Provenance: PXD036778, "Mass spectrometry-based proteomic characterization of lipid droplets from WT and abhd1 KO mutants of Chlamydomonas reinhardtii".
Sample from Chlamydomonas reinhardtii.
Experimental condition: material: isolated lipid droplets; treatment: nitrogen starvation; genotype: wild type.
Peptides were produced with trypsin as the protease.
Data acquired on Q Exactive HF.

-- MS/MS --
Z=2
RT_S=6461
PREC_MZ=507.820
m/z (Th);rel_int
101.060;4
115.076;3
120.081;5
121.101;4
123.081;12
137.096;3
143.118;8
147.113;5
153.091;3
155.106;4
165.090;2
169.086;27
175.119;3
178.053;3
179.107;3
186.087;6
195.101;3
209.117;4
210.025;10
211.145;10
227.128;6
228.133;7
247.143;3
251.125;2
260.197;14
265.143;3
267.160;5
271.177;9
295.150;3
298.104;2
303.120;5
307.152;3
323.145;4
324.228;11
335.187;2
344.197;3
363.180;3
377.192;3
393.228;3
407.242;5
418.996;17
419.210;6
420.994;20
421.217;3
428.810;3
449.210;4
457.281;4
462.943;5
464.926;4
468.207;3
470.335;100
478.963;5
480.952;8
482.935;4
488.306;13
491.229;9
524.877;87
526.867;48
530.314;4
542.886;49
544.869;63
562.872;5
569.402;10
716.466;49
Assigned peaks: 120.081 [F immonium] | 147.113 [y1] | 186.087 [b3] | 228.133 [internal GGI] | 260.197 [y2] | 324.228 [internal PII] | 344.197 [internal FVP] | 457.281 [internal IFVP] | 470.335 [y4] | 569.402 [y5] | 716.466 [y6]
Top candidate: AGGIFVPIIK
P(correct): 99%
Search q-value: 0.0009 | From protein: Uncharacterized protein (CHLRE_06g260450v5, A0A2K3DMN9) | Protein positions: 228-237 | Taxon: Chlamydomonas reinhardtii | Measured neutral mass: 1013.625 Da